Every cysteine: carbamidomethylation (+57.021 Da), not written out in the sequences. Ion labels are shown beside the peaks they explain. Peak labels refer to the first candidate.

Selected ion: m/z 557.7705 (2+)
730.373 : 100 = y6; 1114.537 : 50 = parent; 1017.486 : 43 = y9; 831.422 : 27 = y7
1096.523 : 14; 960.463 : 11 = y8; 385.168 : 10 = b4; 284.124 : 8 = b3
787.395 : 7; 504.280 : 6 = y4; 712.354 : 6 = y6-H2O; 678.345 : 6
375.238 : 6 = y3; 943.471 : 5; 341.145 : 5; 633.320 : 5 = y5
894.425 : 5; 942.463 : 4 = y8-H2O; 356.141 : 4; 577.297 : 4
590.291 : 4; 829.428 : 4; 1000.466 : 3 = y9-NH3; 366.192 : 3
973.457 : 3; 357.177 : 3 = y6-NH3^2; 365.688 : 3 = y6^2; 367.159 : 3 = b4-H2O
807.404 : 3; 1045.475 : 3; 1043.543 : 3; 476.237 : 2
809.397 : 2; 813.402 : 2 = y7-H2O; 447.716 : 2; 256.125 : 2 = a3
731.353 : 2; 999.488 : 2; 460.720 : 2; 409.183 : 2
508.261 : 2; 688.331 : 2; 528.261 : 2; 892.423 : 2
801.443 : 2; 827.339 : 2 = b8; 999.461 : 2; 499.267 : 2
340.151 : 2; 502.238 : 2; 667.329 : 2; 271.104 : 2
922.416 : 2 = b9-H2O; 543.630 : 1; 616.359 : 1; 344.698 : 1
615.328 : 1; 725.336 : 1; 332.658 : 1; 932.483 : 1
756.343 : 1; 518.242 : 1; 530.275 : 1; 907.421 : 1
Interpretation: PGETPEESLR, very high, 99%
PTMs: none; Chemical formula: C46H75N13O19; Error: -3.4 ppm; Matched intensity: 71%; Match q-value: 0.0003; From protein: Phostensin (Ppp1r18, Q8BQ30); Protein's organism: Mus musculus

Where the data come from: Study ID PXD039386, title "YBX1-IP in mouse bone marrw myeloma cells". Taxonomy: Mus musculus. Sample details: material: bone marrow myeloma cells; treatment: immunoprecipitation with anti-YBX1 antibody; extract: YBX1 immunoprecipitate, in-gel trypsin digest. Digestion enzyme: trypsin. Peptides were fragmented with CID and the spectra were recorded on Q Exactive HF.